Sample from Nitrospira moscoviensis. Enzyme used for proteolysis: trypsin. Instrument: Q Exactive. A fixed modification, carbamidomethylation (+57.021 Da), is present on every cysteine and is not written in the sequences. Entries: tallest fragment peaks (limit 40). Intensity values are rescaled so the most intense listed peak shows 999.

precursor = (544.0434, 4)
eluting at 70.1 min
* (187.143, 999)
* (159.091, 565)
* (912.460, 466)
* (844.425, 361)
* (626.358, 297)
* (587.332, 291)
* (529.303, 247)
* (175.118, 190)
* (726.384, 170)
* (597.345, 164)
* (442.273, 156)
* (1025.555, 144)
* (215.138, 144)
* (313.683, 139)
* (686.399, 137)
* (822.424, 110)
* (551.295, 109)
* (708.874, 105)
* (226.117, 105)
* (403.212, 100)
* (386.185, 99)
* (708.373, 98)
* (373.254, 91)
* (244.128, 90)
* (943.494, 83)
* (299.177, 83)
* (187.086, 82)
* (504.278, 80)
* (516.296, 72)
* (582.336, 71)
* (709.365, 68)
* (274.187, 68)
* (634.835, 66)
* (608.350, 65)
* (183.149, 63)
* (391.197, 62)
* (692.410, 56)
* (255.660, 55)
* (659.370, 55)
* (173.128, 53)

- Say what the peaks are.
  175.118 is y1+ +R, 442.273 is y4+ +GPL, 529.303 is y5+ +S, 626.358 is y6+ +P, 313.683 is y6++, 551.295 is y14+++, 215.138 is b2+ +LT, 659.370 is b6+, 822.424 is b7+ +Y, 943.494 is b17++, 608.350 is y6-H2O+, 187.143 is a2+, 726.384 is int. PISIEW, 159.091 is imm W

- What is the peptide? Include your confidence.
  LTAVHHYPISIEWPSGPLR (0.99)
Looks chimeric with: RLPASGFDVVALPMR/3 at m/z 543.63, with 403.212 is y3+, 516.296 is y4+, 582.336 is b6+, 587.332 is y5+, 686.399 is y6+, 844.425 is b8+